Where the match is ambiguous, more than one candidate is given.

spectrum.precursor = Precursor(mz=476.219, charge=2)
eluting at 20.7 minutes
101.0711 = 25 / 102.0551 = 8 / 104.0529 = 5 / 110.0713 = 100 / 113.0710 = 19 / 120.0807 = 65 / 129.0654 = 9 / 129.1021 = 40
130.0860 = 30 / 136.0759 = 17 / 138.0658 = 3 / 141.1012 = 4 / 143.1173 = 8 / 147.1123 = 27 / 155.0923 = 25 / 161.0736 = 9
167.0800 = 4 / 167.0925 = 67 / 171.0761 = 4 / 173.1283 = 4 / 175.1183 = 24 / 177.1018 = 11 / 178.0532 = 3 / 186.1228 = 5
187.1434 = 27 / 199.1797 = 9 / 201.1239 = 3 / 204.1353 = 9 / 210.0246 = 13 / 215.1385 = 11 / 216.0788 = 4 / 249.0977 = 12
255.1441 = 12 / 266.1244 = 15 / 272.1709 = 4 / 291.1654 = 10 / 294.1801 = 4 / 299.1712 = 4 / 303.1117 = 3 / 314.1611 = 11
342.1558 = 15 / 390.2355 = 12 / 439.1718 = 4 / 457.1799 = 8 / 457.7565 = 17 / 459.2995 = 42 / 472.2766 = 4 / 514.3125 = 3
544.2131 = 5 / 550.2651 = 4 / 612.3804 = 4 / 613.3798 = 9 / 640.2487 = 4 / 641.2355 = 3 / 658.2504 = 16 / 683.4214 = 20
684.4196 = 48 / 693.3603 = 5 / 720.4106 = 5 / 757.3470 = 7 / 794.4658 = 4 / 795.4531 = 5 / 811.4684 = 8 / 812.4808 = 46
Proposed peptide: H[Carbamidomethyl]FDSNFK
Confidence in the match: 0.55
Close rivals: [Carbamidomethyl]-HFDSNFK, 0.30
The peaks do not settle the modification site.
Species: Mus musculus
Precursor neutral mass: 950.423 Da
Peaks accounted for (best match):
| m/z | ion |
|---|---|
| 110.07 | imm H |
| 167.09 | a1 |
| 120.08 | imm F |
| 129.10 | y1-H2O |
| 130.09 | y1-NH3 |
| 147.11 | y1 |
| 658.25 | b5 |
| 342.16 | b2 |
| 314.16 | a2 |
| 457.18 | b3 |
| 757.35 | y6 |
| 544.21 | b4 |
| 294.18 | y2 |
| 439.17 | b3-H2O |
| 640.25 | b5-H2O |
| 641.24 | b5-NH3 |

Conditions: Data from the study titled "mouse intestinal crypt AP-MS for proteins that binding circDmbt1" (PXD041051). The sample comes from Mus musculus. Recorded for this sample: material: intestinal crypt protein extract; treatment: circDmbt1 RNA probe pull-down; extract: biotin RNA probe pull-down eluate. The sample was digested using trypsin. Run on Q Exactive, fragmented with HCD.